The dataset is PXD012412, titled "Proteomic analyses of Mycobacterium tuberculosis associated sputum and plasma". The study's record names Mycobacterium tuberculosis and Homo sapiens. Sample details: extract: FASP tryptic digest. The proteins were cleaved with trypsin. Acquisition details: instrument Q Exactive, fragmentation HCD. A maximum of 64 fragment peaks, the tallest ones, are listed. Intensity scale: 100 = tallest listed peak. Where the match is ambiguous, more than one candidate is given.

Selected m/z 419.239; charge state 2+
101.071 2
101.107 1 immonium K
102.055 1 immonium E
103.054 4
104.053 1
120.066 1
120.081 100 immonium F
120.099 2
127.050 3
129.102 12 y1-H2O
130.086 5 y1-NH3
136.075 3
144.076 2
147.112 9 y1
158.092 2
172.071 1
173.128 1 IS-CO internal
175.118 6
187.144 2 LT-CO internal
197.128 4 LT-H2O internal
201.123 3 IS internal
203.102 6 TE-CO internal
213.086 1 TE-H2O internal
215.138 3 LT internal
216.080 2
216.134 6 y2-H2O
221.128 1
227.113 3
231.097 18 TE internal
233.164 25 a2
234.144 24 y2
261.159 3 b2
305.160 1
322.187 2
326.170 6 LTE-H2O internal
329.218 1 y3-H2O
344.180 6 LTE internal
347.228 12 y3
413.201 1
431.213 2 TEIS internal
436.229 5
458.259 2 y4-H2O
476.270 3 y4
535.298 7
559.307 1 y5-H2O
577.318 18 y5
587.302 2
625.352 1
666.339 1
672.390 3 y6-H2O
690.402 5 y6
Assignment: FLTEISK - 99%
Modified residues: none
Theoretical neutral mass: 836.4644 Da
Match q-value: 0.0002
Organism: Homo sapiens
Neutral mass: 836.463 Da